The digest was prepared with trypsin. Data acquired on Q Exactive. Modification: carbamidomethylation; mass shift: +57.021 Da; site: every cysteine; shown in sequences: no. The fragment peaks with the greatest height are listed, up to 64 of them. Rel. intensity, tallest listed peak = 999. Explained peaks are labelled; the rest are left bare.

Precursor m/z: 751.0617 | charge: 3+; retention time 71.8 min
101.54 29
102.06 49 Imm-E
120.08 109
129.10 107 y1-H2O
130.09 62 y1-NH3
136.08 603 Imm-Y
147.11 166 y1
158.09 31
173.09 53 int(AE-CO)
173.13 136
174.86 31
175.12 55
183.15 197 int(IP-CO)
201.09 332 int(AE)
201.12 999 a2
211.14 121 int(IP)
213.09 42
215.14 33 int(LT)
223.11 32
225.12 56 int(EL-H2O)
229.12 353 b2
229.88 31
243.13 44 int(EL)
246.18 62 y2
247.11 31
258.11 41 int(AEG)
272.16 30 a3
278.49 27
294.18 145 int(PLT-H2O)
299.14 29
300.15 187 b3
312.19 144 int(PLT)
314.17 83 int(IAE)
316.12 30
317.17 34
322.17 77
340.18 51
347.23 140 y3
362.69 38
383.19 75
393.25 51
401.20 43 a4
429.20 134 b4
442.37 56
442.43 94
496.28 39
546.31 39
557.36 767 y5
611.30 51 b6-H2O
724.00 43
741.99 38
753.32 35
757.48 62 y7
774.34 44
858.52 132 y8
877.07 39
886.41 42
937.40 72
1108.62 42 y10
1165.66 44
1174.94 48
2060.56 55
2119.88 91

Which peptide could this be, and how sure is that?
DIAELSIAEGSGSYTSIPLTVK 99%

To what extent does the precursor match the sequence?
From the calculated m/z, 751.0616, an error of +0.1 ppm follows.

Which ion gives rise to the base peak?
m/z 201.12 is a2: the first 2 residues (DI), charge 1+, minus CO.

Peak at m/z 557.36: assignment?
Peak m/z 557.36 -> y5: the last 5 residues (PLTVK), charge 1+.

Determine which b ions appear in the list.
b2, b3 and b4.